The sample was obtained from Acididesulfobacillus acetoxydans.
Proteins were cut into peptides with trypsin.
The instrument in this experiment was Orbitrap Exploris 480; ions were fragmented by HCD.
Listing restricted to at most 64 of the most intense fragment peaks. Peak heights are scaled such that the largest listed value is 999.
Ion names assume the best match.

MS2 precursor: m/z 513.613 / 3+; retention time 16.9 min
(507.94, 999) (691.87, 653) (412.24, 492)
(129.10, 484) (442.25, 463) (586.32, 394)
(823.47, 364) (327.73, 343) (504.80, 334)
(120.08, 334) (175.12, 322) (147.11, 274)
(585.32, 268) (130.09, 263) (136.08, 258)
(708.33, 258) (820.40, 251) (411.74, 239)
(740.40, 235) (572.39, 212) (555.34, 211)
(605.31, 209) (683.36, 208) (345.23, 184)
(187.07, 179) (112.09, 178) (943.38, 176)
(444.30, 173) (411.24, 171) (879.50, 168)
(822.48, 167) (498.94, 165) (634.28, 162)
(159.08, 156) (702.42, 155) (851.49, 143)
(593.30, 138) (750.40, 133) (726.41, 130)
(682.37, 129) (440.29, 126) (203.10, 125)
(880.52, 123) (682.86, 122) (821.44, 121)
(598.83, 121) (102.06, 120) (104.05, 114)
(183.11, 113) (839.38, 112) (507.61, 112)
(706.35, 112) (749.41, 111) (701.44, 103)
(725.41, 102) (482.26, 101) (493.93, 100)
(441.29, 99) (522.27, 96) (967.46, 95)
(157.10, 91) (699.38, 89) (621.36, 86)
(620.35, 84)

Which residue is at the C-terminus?
That is arginine (R).

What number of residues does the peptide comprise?
Number of residues: 12.

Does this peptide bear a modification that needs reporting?
No, nothing to report.

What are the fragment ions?
507.94 -> prec-NH3^3+; 691.87 -> y11^2+; 442.25 -> b4; 120.08 -> immonium F; 175.12 -> y1; 136.08 -> immonium Y; 820.40 -> b7; 555.34 -> y4-NH3; 605.31 -> b5; 683.36 -> y11-NH3^2+; 112.09 -> immonium R-NH3; 702.42 -> y5-NH3; 682.86 -> b11^2+; 598.83 -> y9^2+; 102.06 -> immonium E; 507.61 -> prec-H2O^3+; 706.35 -> b6

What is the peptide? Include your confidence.
RGEVYTNFIQRR
How sure: 0.99

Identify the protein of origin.
Biotin carboxylase (DEACI_2501, A0A8S0WZR5), residues 433 to 444.